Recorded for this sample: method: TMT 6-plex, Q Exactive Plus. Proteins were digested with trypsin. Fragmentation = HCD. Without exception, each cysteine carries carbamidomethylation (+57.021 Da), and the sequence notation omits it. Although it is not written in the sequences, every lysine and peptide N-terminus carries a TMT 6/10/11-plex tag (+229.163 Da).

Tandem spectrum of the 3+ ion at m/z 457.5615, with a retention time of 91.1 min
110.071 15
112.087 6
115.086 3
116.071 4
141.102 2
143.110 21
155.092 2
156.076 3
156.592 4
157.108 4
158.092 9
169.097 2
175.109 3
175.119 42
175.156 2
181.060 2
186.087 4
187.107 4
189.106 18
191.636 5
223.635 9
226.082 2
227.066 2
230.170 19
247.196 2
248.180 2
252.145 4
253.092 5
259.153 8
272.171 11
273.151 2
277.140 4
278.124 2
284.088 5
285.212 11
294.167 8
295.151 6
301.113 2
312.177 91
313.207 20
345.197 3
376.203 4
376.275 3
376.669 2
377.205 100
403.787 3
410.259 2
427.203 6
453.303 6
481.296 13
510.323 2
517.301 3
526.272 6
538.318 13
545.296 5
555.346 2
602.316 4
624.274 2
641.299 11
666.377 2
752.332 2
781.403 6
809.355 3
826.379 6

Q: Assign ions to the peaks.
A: H immonium at 110.07; R-17 immonium at 112.09; int PA-28 at 141.10; y2(2+) at 156.59; y1-18 at 157.11; y1-17 at 158.09; int PA at 169.10; y1 at 175.12; int GQ at 186.09; tag ion at 230.17; int DH at 253.09; y2-18 at 294.17; y2-17 at 295.15; int GQD at 301.11; y2 at 312.18; y6-17(2+) at 376.67; b1 at 377.21; b2-64 at 410.26; y3 at 427.20; b3-64 at 481.30; a3 at 517.30; y4 at 526.27; b4-64 at 538.32; b3 at 545.30; b4 at 602.32; y5-17 at 624.27; y5 at 641.30; b5-64 at 666.38; y6-17 at 752.33; b6-64 at 781.40; y7-17 at 809.36; y7 at 826.38

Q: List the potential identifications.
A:
1. M(ox)PAGQDVDHR (very high, 99%)

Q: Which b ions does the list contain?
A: b1, b3 and b4.

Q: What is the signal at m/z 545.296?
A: The m/z 545.296 peak is b3, meaning the first 3 residues (MPA), charge 1+.

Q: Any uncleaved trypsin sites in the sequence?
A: No.

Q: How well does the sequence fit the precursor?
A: The m/z should be 457.5610 in theory, so the error is +1.1 ppm.